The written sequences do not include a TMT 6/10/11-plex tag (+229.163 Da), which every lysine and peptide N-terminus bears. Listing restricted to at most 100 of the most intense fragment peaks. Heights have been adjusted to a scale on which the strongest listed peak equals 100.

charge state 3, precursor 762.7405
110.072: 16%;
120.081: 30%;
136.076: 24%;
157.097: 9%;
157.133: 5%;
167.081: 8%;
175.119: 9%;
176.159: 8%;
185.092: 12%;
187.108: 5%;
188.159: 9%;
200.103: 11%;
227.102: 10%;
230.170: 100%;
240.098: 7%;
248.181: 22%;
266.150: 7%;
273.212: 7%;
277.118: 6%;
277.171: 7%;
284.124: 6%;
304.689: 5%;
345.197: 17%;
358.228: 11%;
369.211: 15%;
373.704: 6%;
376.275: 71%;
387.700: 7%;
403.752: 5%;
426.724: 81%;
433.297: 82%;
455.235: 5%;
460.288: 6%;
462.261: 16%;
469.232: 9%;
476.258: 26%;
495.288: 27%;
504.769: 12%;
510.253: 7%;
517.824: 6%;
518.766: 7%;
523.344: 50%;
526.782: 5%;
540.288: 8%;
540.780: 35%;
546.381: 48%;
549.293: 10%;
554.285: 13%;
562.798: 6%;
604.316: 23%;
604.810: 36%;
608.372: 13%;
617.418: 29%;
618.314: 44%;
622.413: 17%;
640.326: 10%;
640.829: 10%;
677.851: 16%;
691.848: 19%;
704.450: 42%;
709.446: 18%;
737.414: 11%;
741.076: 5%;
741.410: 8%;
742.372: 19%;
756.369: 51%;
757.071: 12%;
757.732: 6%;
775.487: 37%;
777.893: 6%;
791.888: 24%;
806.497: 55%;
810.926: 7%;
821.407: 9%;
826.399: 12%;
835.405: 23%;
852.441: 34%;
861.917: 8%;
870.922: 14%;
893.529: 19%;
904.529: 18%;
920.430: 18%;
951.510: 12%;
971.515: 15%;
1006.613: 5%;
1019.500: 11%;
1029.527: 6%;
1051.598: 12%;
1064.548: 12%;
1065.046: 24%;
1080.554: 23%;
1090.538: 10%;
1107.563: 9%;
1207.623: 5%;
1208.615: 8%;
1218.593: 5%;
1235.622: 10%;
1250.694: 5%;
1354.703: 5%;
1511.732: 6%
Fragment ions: 376.275 -> y1 | 433.297 -> y2 | 546.381 -> y3 | 617.418 -> y4 | 704.450 -> y5 | 775.487 -> y6 | 904.529 -> y7 | 1051.598 -> y8 | 1250.694 -> y10 | 971.515 -> y16++ | 345.197 -> b1 | 387.700 -> b5++ | 469.232 -> b6++ | 518.766 -> b7++ | 1107.563 -> b8 | 554.285 -> b8++ | 1235.622 -> b9 | 618.314 -> b9++ | 691.848 -> b10++ | 1511.732 -> b11 | 756.369 -> b11++ | 791.888 -> b12++ | 835.405 -> b13++ | 870.922 -> b14++ | 920.430 -> b6-NH3 | 1019.500 -> b7-NH3 | 510.253 -> b7-NH3++ | 1090.538 -> b8-NH3 | 1218.593 -> b9-NH3 | 826.399 -> b13-H2O++ | 861.917 -> b14-H2O++ | 1207.623 -> a9 | 757.071 -> parent-NH3+++ | 200.103 -> AQ internal | 277.118 -> FE internal | 120.081 -> imm F | 136.076 -> imm Y | 230.170 -> whole tag
First choice: DSGREYVAQFEASALGK
Reliability: near certain, 99%
PTMs: only the fixed ones | Formula: C95[13C]8H162N24[15N]2O32 | Theoretical neutral mass: 2285.2058 Da | Precursor error: -2.7 ppm | Cleavages seen: 13 of 16 | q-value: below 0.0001 | Protein: Apolipoprotein A-I (APOA1, A0A9L0RR06) | Protein's organism: Equus caballus | Measured neutral mass: 2285.200 Da

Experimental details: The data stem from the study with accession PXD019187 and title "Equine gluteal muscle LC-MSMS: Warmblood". Source species: Equus caballus. Sample conditions: strain: Warmblood; material: gluteus medius muscle; mixed groups: myofibrillar myopathy and control horses in one TMT10 set; extract: RIPA buffer protein extract, tryptic peptides. Proteins were digested with trypsin. Data were collected on Q Exactive HF.